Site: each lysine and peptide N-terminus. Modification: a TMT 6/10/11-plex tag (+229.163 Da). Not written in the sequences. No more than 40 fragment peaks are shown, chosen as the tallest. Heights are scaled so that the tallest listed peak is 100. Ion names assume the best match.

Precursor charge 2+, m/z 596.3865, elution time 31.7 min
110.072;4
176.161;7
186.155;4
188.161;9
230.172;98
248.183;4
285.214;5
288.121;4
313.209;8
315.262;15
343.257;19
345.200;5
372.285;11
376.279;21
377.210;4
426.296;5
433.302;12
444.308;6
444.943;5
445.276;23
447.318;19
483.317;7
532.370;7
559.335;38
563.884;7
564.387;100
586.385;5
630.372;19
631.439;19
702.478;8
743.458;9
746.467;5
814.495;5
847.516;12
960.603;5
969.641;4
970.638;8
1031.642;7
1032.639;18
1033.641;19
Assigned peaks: 376.279 -> y1 | 433.302 -> y2 | 532.370 -> y3 | 702.478 -> y5 | 377.210 -> b1 | 426.296 -> b2-CH4SO | 483.317 -> b3-CH4SO | 564.387 -> precursor-CH4SO++ | 230.172 -> whole tag
Possible peptides:
1) M[Oxidation]IGLVGK: probable, 90%
Chemical formula: C48[13C]8H100N10[15N]2O13S
Theoretical neutral mass: 1190.7463 Da
Error: +10.2 ppm
Matched intensity: 44%
Precursor neutral mass: 1190.758 Da
Order not shown by the fragments: G3-L4

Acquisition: TMT-labelled peptides; LC-MS/MS with Top10 HCD, isolation window 2, stepped collision energy 45, 60 min gradient. Digested with trypsin. The fragments were produced by HCD.